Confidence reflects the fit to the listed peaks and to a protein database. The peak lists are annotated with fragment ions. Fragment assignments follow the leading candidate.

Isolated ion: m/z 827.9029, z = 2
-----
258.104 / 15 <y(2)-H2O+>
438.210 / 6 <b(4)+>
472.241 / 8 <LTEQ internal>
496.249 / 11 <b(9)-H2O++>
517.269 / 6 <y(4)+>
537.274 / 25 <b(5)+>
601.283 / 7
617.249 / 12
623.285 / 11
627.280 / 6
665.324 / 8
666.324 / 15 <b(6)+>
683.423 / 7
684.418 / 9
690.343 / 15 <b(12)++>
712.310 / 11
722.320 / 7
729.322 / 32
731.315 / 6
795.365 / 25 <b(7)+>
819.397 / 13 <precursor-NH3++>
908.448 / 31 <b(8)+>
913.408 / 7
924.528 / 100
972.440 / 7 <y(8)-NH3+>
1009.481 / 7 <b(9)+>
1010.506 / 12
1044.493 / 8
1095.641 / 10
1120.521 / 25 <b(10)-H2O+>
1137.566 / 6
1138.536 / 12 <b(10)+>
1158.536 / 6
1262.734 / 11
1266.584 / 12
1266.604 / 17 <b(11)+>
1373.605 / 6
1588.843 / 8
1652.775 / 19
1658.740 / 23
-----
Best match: HTQAVEELTEQLEQ
Chance of being right: 99%
Formula: C69H111N19O28
Monoisotopic mass: 1653.7846 Da
Error: +4.0 ppm
Bonds covered: 9 of 13
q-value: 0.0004
Precursor neutral mass: 1653.791 Da

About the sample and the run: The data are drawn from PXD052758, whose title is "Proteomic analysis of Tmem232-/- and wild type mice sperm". Biological source: Mus musculus. The sample: material: sperm from caudal epididymis; time: 8 weeks old; multiplexed genotypes: Tmem232 knockout and wild type. Protease: trypsin. Instrument | timsTOF Pro. Multiply charged fragments may be listed at their singly charged m/z, since the data were charge-deconvoluted.